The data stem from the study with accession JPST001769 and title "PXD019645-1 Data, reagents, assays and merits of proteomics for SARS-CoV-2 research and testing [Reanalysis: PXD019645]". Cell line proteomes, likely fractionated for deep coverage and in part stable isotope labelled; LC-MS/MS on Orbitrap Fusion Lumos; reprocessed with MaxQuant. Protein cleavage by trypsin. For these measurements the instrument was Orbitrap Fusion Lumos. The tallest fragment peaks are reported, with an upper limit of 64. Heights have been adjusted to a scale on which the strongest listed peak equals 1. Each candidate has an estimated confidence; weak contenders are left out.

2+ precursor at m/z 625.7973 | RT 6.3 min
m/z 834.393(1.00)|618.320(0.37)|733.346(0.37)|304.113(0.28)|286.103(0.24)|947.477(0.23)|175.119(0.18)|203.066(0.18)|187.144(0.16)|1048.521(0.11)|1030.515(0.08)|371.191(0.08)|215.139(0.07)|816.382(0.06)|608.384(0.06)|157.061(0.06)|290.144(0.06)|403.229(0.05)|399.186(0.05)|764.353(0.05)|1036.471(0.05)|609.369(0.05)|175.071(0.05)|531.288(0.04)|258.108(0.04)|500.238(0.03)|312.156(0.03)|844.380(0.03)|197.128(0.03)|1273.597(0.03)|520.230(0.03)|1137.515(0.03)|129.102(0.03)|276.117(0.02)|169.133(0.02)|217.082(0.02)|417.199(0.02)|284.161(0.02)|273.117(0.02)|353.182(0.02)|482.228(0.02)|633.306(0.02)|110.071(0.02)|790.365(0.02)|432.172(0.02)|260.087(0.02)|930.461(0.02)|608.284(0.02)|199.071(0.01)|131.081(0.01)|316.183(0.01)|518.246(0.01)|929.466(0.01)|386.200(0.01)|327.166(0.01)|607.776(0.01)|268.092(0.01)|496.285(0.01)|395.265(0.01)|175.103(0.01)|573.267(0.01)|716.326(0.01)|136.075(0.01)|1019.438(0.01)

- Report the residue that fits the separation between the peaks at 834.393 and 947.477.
  Observed difference: 113.084. Matching residue: leucine or isoleucine (L/I). Residue mass: 113.084.

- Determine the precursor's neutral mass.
  1249.580 Da = 2 × (m/z − 1.00728).

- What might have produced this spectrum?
  SDTLTDSQIDR (0.99)

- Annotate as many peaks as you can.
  {"y1": 175.119, "y2": 290.144, "y3": 403.229, "y4": 531.288, "y5": 618.320, "y6": 733.346, "y7": 834.393, "y8": 947.477, "y9": 1048.521, "b2": 203.066, "b3": 304.113, "b4": 417.199, "b5": 518.246, "y2-NH3": 273.117, "y3-NH3": 386.200, "y6-NH3": 716.326, "y7-H2O": 816.382, "y8-H2O": 929.466, "y9-H2O": 1030.515, "b3-H2O": 286.103, "b4-H2O": 399.186, "b5-H2O": 500.238, "a2": 175.071, "a3": 276.117, "int. TL-CO": 187.144, "int. TL-H2O": 197.128, "int. DT-H2O": 199.071, "int. TL": 215.139, "int. DT": 217.082, "int. TDSQ": 432.172, "y8-H2O iso1": 930.461}

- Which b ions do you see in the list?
  b2, b3, b4 and b5.